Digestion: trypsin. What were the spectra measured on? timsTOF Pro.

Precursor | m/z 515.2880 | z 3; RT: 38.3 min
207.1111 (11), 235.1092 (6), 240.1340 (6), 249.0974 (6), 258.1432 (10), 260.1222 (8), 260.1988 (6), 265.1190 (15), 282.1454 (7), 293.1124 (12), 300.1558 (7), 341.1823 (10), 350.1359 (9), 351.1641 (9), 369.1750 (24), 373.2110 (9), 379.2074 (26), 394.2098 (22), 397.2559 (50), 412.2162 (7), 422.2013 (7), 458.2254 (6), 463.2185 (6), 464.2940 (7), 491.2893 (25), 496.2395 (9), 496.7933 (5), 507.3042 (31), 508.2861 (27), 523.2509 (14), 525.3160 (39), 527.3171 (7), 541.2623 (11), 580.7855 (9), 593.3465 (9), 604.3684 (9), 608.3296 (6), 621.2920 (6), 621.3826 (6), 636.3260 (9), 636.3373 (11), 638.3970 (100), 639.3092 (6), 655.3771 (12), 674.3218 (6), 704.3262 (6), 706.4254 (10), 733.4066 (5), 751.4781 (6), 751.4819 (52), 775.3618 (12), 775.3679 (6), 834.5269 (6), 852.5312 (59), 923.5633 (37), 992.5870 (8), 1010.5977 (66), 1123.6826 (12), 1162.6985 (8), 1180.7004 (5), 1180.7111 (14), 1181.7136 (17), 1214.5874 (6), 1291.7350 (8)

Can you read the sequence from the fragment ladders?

The precursor ion (m/z 515.2880, charge 3+) has a neutral mass of 1542.842 Da.

Start at 19.018 (water plus a proton) and follow the y series from the C-terminus:
y2 260.1988: +241.1810 = a gap, perhaps K + L/I
y3 397.2559: +137.0571 = H
y4 525.3160: +128.0601 = Q
y5 638.3970: +113.0810 = L/I
y6 751.4819: +113.0849 = L/I
y7 852.5312: +101.0493 = T
y8 923.5633: +71.0321 = A
y9 1010.5977: +87.0344 = S
y10 1123.6826: +113.0849 = L/I
y11 1180.7004: +57.0178 = G
From the final y ion to the whole peptide (MH+): 363.15 = an unresolved gap

b series, read from the N-terminus, beginning at a proton (1.007):
b2 235.1092: +234.1019 = a gap, perhaps A + Y, or F + S, or H + P
b 621.2920: +386.1828 = an unresolved gap

b 235.1092 plus y 1180.7004 differs from the neutral mass plus two protons by 129.05 = E

Result: [gap 234.1019]EGLSATLLQH[gap 241.1810], incomplete where a mass is shown. Read L as L or I.

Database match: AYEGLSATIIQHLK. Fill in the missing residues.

AY weighs 234.100, for the gap of 234.1019.
LK weighs 241.179, for the gap of 241.1810.
Total: 1542.841 Da calculated, 1542.842 Da from the precursor.

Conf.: 0.99
What each peak is:
mz,ion
207.11,a2+
235.11,b2+
240.13,int GLS-H2O
258.14,int GLS
260.12,int SAT
260.20,y2+
265.12,int YE-CO
282.15,int EGL-H2O
293.11,int YE
300.16,int EGL
350.14,int YEG
373.21,int LSAT
379.21,int IQH
397.26,y3+
463.22,int YEGL
496.79,y9-H2O++
507.30,y4-H2O+
508.29,y4-NH3+
525.32,y4+
621.29,b6+
638.40,y5+
655.38,y12++
674.32,b7-H2O+
751.48,y6+
775.36,b8-H2O+
834.53,y7-H2O+
852.53,y7+
923.56,y8+
992.59,y9-H2O+
1010.60,y9+
1123.68,y10+
1162.70,y11-H2O+
1180.70,y11+
1291.74,y12-H2O+